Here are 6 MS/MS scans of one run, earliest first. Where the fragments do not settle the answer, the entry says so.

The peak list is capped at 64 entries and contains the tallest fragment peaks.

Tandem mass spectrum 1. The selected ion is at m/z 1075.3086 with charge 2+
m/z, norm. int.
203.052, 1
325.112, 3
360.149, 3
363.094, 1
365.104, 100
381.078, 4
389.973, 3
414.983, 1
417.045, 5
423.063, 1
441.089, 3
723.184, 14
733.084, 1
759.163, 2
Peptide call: none found

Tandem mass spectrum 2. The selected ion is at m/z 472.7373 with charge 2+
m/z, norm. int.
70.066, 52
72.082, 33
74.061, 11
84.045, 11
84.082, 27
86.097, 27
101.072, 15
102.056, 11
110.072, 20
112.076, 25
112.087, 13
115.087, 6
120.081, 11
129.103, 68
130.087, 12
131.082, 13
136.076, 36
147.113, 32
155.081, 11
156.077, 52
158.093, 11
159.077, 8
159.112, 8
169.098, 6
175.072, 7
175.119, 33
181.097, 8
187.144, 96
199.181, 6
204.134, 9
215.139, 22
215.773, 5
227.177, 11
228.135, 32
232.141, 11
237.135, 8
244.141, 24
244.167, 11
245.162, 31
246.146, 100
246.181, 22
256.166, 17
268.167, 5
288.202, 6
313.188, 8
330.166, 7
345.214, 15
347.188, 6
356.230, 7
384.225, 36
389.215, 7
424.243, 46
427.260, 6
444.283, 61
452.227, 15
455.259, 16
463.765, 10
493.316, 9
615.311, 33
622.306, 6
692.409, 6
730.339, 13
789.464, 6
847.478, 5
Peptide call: TLDPENQK 50% / something else 50%
Ion assignments: 70.066 -> P immonium | 74.061 -> a1+ | 84.045 -> E-H2O immonium | 84.082 -> K-NH3 immonium | 86.097 -> L/I immonium | 101.072 -> Q immonium | 102.056 -> E immonium | 129.103 -> y1-H2O+ | 130.087 -> y1-NH3+ | 147.113 -> y1+ | 187.144 -> a2+ | 215.139 -> b2+ | 330.166 -> b3+ | 389.215 -> y3+ | 615.311 -> y5+ | 730.339 -> y6+

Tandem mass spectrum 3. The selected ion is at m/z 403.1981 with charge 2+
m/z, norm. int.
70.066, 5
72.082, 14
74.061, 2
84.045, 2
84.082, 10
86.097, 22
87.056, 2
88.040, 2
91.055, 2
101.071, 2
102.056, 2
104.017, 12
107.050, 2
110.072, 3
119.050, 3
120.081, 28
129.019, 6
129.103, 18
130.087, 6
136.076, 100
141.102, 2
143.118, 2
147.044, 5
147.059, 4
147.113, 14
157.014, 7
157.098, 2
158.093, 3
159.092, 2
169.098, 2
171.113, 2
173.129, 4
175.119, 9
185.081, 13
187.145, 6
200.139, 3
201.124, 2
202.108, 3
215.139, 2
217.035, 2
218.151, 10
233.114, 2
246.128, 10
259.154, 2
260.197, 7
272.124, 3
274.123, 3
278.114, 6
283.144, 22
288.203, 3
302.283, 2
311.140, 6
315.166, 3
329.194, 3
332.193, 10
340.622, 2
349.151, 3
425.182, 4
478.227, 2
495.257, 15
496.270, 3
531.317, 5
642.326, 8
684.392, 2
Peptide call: unidentified

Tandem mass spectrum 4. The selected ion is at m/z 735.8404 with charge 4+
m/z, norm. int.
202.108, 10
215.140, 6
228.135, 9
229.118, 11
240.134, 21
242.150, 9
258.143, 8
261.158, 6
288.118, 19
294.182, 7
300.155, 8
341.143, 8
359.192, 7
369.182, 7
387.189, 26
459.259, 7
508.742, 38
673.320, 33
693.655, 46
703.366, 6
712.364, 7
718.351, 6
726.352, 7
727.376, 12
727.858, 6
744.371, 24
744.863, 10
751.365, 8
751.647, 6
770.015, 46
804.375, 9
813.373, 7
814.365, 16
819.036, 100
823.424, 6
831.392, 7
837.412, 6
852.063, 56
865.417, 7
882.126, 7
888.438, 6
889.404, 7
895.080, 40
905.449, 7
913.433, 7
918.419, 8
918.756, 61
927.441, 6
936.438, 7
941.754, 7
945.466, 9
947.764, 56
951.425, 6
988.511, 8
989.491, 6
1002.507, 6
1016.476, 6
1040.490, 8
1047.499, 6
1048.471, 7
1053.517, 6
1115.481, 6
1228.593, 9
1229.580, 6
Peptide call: unknown

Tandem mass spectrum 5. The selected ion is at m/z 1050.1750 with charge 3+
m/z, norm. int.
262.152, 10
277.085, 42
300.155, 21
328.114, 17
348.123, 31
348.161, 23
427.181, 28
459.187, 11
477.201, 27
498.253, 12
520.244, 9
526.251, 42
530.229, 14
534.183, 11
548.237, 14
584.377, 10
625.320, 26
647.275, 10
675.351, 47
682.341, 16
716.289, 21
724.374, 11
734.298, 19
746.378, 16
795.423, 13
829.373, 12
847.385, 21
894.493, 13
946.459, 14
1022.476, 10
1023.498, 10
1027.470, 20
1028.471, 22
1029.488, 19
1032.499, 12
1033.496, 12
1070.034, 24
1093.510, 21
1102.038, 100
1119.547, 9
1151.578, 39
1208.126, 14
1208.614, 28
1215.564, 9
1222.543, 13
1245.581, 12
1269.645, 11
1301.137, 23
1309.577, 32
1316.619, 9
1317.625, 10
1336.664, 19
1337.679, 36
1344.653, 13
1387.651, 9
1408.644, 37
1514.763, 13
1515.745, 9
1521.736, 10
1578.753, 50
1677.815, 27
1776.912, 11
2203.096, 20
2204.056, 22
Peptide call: no peptide assigned

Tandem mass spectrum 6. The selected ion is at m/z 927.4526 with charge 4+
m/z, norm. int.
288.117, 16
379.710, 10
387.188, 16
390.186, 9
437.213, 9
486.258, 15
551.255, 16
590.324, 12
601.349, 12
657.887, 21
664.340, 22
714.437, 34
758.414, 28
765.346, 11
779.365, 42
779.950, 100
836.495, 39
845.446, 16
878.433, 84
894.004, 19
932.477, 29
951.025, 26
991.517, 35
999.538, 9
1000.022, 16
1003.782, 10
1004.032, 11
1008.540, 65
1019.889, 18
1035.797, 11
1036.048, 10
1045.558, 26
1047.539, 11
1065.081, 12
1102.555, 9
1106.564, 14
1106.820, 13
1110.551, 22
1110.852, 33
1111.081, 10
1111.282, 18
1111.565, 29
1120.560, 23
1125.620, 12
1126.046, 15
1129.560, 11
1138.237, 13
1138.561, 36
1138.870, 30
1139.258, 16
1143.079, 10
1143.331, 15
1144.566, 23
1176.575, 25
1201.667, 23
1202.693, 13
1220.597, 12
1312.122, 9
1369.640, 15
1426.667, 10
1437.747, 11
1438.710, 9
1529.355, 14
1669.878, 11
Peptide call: none found

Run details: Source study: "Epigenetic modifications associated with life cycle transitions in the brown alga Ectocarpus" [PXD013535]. Sample from Ectocarpus siliculosus. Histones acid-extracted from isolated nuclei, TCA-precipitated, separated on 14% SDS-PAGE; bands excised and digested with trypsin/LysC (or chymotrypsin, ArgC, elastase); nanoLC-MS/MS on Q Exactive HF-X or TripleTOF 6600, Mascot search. The sample: strain: Ec32; material: histones from isolated nuclei; extract: acid-extracted histones, SDS-PAGE gel band, protease digest. enzyme=trypsin. Data were collected with HCD fragmentation on Q Exactive HF-X.